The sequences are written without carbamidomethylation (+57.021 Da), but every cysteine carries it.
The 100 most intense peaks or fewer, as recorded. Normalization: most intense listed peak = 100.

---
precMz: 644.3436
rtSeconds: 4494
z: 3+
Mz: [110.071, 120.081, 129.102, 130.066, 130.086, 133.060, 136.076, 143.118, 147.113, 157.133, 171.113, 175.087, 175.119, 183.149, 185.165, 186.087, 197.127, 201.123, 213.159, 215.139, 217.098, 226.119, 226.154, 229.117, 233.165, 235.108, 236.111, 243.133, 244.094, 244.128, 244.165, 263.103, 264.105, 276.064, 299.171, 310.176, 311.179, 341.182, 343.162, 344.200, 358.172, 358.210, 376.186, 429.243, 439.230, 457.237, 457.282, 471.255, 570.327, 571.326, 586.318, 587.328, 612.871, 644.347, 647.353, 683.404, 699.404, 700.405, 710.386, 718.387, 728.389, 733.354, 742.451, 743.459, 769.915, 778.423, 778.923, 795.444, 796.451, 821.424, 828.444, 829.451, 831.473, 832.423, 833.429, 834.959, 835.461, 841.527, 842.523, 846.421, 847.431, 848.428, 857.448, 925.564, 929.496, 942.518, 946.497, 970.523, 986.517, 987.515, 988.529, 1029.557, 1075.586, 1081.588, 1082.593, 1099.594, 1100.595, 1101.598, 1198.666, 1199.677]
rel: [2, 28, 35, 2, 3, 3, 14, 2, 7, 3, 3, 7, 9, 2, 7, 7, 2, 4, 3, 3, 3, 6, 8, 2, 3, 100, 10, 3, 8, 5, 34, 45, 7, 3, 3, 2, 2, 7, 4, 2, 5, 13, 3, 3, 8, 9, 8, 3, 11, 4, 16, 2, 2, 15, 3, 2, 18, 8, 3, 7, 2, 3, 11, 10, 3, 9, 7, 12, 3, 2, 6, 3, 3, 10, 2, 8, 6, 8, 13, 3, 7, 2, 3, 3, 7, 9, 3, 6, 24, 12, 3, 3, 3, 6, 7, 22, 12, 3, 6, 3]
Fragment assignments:
- 147.113: y1
- 244.165: y2
- 358.210: y3
- 457.282: y4
- 586.318: y5
- 699.404: y6
- 828.444: y7
- 929.496: y8
- 986.517: y9
- 1099.594: y10
- 1198.666: y11
- 778.423: y15(2+)
- 834.959: y16(2+)
- 263.103: b2
- 376.186: b3
- 733.354: b7
- 832.423: b8
- 129.102: y1-18
- 130.086: y1-17
- 226.154: y2-18
- 341.182: y3-17
- 1081.588: y10-18
- 769.915: y15-17(2+)
- 358.172: b3-18
- 235.108: a2
- 143.118: internal LG-28
- 171.113: internal LG
- 185.165: internal VL-28
- 201.123: internal EV-28
- 213.159: internal VL
- 215.139: internal EI-28
- 229.117: internal EV
- 243.133: internal EI
- 244.128: internal DK
- 343.162: internal EVN
- 120.081: imm F
- 236.111: a2 iso1
- 264.105: b2 iso1
- 700.405: y6 iso1
- 778.923: y15(2+) iso1
- 829.451: y7 iso1
- 833.429: b8 iso1
- 835.461: y16(2+) iso1
- 987.515: y9 iso1
- 1082.593: y10-18 iso1
- 1100.595: y10 iso1
- 1101.598: y10 iso2
- 1199.677: y11 iso1
Matches:
1. DFLGGDKVLGTEIEVNPK: 99%
Chemical formula: C86H139N21O29
Theoretical neutral mass: 1930.0048 Da
Bond coverage: 13 of 17
From protein: Phospholipid/glycerol acyltransferase domain-containing protein (LOC101254424, A0A3Q7F5E5)
Observed mass: 1930.009 Da
Residues whose order the peaks leave open: D1-F2, G4-K7

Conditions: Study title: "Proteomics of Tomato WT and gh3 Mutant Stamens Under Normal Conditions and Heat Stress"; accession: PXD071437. The sample analysed here came from Solanum lycopersicum. The sample: strain: Micro-Tom; material: stamens from 10 mm floral buds. Digestion of the proteins employed trypsin. Data were collected on Q Exactive.